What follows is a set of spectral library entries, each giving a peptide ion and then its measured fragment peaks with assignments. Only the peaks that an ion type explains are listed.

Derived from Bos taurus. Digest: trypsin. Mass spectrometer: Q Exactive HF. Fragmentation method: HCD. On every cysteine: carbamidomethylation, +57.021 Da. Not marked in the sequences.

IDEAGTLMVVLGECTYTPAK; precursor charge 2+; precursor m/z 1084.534
[147.113,9] [y1]
[201.123,7] [a2]
[218.150,8] [y2]
[229.118,27] [b2]
[245.077,15] [int(DE)]
[297.192,8] [y3-H2O]
[315.202,83] [y3]
[316.114,20] [int(DEA)]
[358.162,21] [b3]
[373.134,10] [int(DEAG)]
[398.240,7] [y4-H2O]
[416.250,34] [y4]
[429.197,9] [b4]
[569.254,48] [b6-H2O]
[579.316,9] [y5]
[587.266,22] [b6]
[680.362,11] [y6]
[682.340,25] [b7-H2O]
[813.379,15] [b8-H2O]
[831.390,13] [b8]
[840.390,20] [y7]
[912.450,10] [b9-H2O]
[930.460,12] [b9]
[969.427,13] [y8]
[1008.441,6] [y9-H2O]
[1011.519,5] [b10-H2O]
[1026.453,100] [y9]
[1139.536,72] [y10]
[1220.601,5] [y11-H2O]
[1238.607,86] [y11]
[1337.672,59] [y12]
[1468.717,66] [y13]
[1581.802,24] [y14]
[1682.859,8] [y15]
[1739.875,13] [y16]
Reliability: very high, 99%

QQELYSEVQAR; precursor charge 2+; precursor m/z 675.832
[136.074,12] [imm. Y]
[175.119,63] [y1]
[239.113,29] [b2-H2O]
[240.098,68] [b2-NH3]
[246.156,13] [y2]
[257.124,13] [b2]
[368.151,14] [b3-H2O]
[369.139,60] [b3-NH3]
[374.209,13] [y3]
[473.281,27] [y4]
[482.226,14] [b4-NH3]
[602.330,19] [y5]
[666.822,55] [precursor-H2O^2]
[689.355,99] [y6]
[852.418,100] [y7]
[965.504,46] [y8]
[1094.543,61] [y9]
Reliability: very high, 99%

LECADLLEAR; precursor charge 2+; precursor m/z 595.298
[133.043,24] [imm. C(cam)]
[175.119,100] [y1]
[215.139,62] [a2]
[243.135,27] [b2]
[246.158,20] [y2]
[375.198,21] [y3]
[488.285,22] [y4]
[601.365,19] [y5]
[716.392,47] [y6]
[787.429,36] [y7]
[947.459,88] [y8]
Reliability: very high, 99%